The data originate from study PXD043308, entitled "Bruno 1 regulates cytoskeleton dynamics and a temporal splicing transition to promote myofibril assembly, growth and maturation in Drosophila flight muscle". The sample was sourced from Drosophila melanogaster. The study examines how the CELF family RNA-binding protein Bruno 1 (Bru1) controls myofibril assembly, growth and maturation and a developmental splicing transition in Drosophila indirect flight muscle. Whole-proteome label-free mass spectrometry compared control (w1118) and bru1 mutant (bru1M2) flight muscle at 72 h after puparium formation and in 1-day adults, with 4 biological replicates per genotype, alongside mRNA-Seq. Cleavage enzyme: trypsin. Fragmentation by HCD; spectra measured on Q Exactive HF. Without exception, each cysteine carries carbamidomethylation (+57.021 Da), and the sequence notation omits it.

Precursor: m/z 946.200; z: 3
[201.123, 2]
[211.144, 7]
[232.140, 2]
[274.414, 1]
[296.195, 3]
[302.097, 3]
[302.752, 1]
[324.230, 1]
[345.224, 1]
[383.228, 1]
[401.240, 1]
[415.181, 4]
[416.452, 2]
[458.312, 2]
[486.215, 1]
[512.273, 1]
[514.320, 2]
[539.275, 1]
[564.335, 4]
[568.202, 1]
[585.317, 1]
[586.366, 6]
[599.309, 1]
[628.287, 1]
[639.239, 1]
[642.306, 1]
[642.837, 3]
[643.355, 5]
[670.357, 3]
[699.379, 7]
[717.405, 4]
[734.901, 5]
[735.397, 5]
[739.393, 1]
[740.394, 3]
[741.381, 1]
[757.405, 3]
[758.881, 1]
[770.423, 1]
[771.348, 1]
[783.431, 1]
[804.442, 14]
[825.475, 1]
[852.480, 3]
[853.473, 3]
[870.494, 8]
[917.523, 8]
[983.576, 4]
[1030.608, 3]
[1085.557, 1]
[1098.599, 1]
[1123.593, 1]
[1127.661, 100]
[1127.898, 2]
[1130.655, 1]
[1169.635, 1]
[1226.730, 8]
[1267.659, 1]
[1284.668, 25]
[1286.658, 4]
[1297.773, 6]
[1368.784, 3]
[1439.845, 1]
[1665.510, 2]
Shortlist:
1. ISLSLENIIDADIAAAVPLISMGALLGR (prob. 99%)
Elemental formula: C126H218N32O39S | Calculated monoisotopic mass: 2835.5780 Da | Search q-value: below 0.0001 | Protein: Rh50, isoform D (Rh50, A0A6M3Q9I2) | Residues: 112-139 | Neutral mass: 2835.578 Da | Order taken from the database: I1-S2, L3-S4, G23-A24, G27-R28
Marked peaks: y2 = 232.140, y3 = 345.224, y4 = 458.312, y6 = 586.366, y7 = 717.405, y8 = 804.442, y9 = 917.523, y10 = 1030.608, y11 = 1127.661, y11^2 = 564.335, y12 = 1226.730, y13 = 1297.773, y14 = 1368.784, y15 = 1439.845, b2 = 201.123, b4 = 401.240, b5 = 514.320, b6 = 643.355, b7 = 757.405, b8 = 870.494, b9 = 983.576, b10 = 1098.599, b11 = 1169.635, b12 = 1284.668, y17-18^2 = 825.475, b3-18 = 296.195, b4-18 = 383.228, b7-18 = 739.393, b7-17 = 740.394, b8-18 = 852.480, b8-17 = 853.473, b12-17 = 1267.659, int(PL) = 211.144, int(DAD) = 302.097, int(PLI) = 324.230, int(IDAD) = 415.181